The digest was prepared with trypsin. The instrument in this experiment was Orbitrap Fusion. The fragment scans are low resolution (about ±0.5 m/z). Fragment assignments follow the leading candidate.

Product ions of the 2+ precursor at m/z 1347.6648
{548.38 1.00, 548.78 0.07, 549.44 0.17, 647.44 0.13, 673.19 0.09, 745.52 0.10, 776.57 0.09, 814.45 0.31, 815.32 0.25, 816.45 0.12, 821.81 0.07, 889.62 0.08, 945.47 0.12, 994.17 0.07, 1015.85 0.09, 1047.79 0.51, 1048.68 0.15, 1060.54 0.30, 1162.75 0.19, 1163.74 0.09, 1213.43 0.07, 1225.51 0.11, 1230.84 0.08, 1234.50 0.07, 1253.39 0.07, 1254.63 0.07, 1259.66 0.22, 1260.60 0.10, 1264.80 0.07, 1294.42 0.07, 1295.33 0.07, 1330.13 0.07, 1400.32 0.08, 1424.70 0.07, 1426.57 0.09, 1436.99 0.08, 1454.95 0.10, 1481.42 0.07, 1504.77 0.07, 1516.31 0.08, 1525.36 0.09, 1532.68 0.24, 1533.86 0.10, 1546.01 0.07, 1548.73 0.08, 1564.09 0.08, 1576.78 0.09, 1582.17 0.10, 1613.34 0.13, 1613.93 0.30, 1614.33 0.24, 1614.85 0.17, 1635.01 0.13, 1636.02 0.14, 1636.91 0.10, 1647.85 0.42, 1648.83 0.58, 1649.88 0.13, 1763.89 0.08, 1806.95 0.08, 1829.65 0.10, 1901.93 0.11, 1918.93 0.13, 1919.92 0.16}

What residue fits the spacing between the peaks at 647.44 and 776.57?
The match is glutamate (E): gap 129.13, residue mass 129.04.

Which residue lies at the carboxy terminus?
Lysine (K)

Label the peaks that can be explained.
y2: 548.38
y3: 647.44
y4: 776.57
y5: 889.62
y7: 1047.79
y8: 1162.75
y11: 1564.09
y12: 1635.01
b4: 816.45
b5: 945.47
b6: 1060.54
b8: 1259.66
b10: 1532.68
b11: 1647.85
b14: 1918.93
y11-H2O: 1546.01
b14-NH3: 1901.93
a10: 1504.77
y7 M+1: 1048.68
y8 M+1: 1163.74
b8 M+1: 1260.60
b10 M+1: 1533.86
y12 M+1: 1636.02
b14 M+1: 1919.92

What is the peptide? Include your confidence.
(+304.21)-C(+57.02)SYTEDAQC(+57.02)IDGTIEVPK(+304.21) - very strong

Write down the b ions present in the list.
b4, b5, b6, b8, b10, b11 and b14.

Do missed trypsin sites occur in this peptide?
None were missed.